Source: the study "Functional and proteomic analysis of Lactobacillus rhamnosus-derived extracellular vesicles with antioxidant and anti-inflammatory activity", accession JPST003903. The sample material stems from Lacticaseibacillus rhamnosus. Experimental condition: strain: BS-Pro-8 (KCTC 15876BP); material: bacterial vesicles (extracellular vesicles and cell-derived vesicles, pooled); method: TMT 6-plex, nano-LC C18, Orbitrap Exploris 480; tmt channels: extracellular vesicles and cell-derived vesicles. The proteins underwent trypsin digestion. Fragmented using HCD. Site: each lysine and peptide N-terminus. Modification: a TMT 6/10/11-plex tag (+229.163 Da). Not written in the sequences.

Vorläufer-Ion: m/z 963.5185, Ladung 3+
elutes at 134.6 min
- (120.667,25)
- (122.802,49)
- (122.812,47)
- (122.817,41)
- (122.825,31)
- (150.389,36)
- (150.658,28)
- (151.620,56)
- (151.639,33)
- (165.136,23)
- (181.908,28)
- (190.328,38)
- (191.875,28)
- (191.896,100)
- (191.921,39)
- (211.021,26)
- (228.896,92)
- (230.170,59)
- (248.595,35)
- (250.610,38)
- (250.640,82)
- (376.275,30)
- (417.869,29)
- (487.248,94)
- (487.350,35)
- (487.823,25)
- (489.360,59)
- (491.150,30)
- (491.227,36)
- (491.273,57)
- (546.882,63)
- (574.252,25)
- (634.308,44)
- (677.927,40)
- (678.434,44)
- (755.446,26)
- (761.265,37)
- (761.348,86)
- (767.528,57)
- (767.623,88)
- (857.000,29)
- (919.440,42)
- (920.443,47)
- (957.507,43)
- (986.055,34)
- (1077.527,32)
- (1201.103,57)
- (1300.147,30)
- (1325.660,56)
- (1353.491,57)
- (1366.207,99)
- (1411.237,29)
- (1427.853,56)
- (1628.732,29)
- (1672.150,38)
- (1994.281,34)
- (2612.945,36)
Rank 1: AMSDVADEQSGVDFDKFVIK
Estimated probability: 90%
Mods: only the fixed ones
Calculated monoisotopic mass: 2887.5246 Da
Precursor mass error: +3.1 ppm
Bond coverage: 8 of 19
Observed mass: 2887.534 Da
Peaks accounted for: 230.170: whole tag, 376.275: y_1, 489.360: y_2, 546.882: y_5^2, 634.308: b_4, 677.927: y_7^2, 678.434: y_7^2 iso1, 857.000: y_11^2, 919.440: b_7, 920.443: b_7 iso1, 957.507: prec-H2O^3, 1077.527: b_16^2